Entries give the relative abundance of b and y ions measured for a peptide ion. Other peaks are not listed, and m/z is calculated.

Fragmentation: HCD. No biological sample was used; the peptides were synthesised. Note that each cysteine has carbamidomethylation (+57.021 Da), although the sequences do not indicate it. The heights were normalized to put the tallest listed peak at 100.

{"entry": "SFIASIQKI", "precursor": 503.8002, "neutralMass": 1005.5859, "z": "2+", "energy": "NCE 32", "peaks": [[132.10, 12, "y1"], [235.11, 100, "b2"], [260.20, 47, "y2"], [348.19, 23, "b3"], [386.75, 2, "y7++"], [388.26, 22, "y3"], [419.23, 7, "b4"], [501.34, 9, "y4"], [506.26, 2, "b5"], [588.37, 46, "y5"], [659.41, 85, "y6"], [772.49, 60, "y7"]]}

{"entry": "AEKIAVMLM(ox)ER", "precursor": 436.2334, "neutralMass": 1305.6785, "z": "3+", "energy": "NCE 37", "peaks": [[175.12, 100, "y1"], [201.09, 22, "b2"], [304.16, 42, "y2"], [329.18, 15, "b3"], [442.27, 33, "b4"], [451.20, 38, "y3"], [513.30, 50, "b5"], [564.28, 50, "y4"], [612.37, 33, "b6"], [695.32, 25, "y5"], [743.41, 3, "b7"], [794.39, 2, "y6"], [865.43, 8, "y7"]]}

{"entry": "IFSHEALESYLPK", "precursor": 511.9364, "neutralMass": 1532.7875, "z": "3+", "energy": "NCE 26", "peaks": [[147.11, 4, "y1"], [243.13, 3, "b4++"], [244.17, 60, "y2"], [261.16, 8, "b2"], [304.18, 3, "y5++"], [307.65, 4, "b5++"], [343.17, 7, "b6++"], [357.25, 11, "y3"], [399.71, 1, "b7++"], [425.24, 1, "y7++"], [464.23, 3, "b8++"], [485.25, 2, "b4"], [507.75, 2, "b9++"], [520.31, 7, "y4"], [593.81, 26, "y10++"], [607.34, 35, "y5"], [614.29, 4, "b5"], [637.32, 61, "y11++"], [685.33, 33, "b6"], [710.86, 100, "y12++"], [736.39, 31, "y6"], [798.41, 13, "b7"], [849.47, 11, "y7"], [920.51, 10, "y8"], [927.46, 4, "b8"], [1014.49, 3, "b9"], [1049.55, 12, "y9"], [1177.55, 6, "b10"]]}

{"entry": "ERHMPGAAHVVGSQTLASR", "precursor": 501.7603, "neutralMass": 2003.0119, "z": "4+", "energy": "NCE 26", "peaks": [[175.12, 5, "y1"], [223.64, 9, "y4++"], [262.15, 15, "y2"], [274.16, 6, "y5++"], [277.63, 6, "b4++"], [286.15, 2, "b2"], [329.82, 11, "b9+++"], [333.19, 100, "y3"], [362.85, 17, "b10+++"], [395.87, 10, "b11+++"], [409.23, 4, "y12+++"], [414.88, 8, "b12+++"], [423.21, 21, "b3"], [425.70, 2, "b8++"], [443.89, 10, "b13+++"], [446.27, 63, "y4"], [484.26, 7, "y15+++"], [486.57, 13, "b14+++"], [494.23, 58, "b9++"], [520.26, 12, "b15+++"], [543.77, 29, "b10++"], [547.32, 65, "y5"], [554.25, 24, "b4"], [593.30, 17, "b11++"], [621.81, 14, "b12++"], [665.33, 24, "b13++"], [675.38, 5, "y6"], [677.37, 3, "y14++"], [725.89, 14, "y15++"], [729.36, 41, "b14++"], [779.88, 22, "b15++"], [819.43, 23, "y8"], [850.40, 9, "b8"], [918.50, 6, "y9"], [987.46, 1, "b9"]]}